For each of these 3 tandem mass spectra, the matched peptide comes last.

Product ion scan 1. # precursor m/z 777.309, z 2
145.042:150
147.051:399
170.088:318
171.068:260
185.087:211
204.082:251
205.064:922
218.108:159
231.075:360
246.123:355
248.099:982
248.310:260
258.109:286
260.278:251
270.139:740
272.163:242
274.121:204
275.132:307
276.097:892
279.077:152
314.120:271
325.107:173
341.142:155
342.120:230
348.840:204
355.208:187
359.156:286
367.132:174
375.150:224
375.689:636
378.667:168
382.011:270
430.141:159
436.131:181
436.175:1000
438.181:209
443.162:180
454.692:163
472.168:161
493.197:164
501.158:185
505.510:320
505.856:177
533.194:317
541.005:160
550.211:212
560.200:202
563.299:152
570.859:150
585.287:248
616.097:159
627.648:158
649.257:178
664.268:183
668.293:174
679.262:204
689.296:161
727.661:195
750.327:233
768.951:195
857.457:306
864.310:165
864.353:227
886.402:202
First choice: TC[+71.0371]VADENAENC[+71.0371]DK, probable, 90%
Assigned peaks:
* 436.18 = y3+
* 550.21 = y4+
* 679.26 = y5+
* 750.33 = y6+
* 864.35 = y7+
* 276.10 = b2+
* 375.15 = b3+
* 533.19 = y4-NH3+
* 367.13 = y6-NH3++
* 248.10 = a2+

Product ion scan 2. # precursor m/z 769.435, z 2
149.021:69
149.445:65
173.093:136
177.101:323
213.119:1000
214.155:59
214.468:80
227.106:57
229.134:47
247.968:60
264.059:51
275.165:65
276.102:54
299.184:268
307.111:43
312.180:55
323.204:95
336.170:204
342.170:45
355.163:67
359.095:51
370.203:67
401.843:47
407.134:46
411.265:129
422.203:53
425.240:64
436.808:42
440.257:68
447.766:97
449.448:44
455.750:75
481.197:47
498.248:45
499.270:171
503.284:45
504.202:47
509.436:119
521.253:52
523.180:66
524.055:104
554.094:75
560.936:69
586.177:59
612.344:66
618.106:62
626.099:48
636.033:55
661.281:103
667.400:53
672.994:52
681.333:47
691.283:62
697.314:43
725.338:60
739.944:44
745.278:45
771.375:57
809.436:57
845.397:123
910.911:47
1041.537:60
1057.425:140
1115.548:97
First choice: ANLAELVSELVSVPP, probable, 90%
Calculated mass: 1536.8399 Da
Bonds covered: 5 of 14
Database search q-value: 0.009
Assigned peaks:
* 213.12 = y2+
* 312.18 = y3+
* 370.20 = b4+
* 499.27 = b5+
* 612.34 = b6+
* 809.44 = y8-H2O+

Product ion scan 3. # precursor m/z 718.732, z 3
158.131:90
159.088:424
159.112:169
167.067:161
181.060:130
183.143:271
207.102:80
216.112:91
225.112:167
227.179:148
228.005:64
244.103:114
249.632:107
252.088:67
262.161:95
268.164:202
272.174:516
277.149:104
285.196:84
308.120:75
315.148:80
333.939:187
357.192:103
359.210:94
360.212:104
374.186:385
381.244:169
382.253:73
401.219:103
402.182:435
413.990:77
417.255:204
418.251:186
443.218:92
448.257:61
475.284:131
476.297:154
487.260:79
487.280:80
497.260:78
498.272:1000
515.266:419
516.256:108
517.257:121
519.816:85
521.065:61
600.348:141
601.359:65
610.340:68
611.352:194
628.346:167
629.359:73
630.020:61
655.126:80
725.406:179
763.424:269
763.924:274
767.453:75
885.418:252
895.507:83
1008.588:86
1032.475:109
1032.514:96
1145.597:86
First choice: SAGWIIPIGLLFC[+58.0055]NLPEPR, probable, 90%
Assigned peaks:
* 272.17 = y2+
* 401.22 = y3+
* 498.27 = y4+
* 249.63 = y4++
* 611.35 = y5+
* 517.26 = y8++
* 763.92 = y13++
* 402.18 = b4+
* 515.27 = b5+
* 628.35 = b6+
* 725.41 = b7+
* 895.51 = b9+
* 1008.59 = b10+
* 497.26 = b5-H2O+
* 610.34 = b6-H2O+
* 374.19 = a4+
* 600.35 = a6+
* 268.16 = internal PIG
* 315.15 = internal AGW
* 357.19 = internal GWI
* 601.36 = a6+ M+1
* 629.36 = b6+ M+1

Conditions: Runs compare untreated controls with dexamethasone-treated samples and with dexamethasone-treated samples that also received fluoxetine or a combination labelled Go10 plus CUR50 (possibly curcumin at 50). The design likely tests whether these treatments reverse dexamethasone-induced changes. The protease used was trypsin. Peptide fragmentation: CID.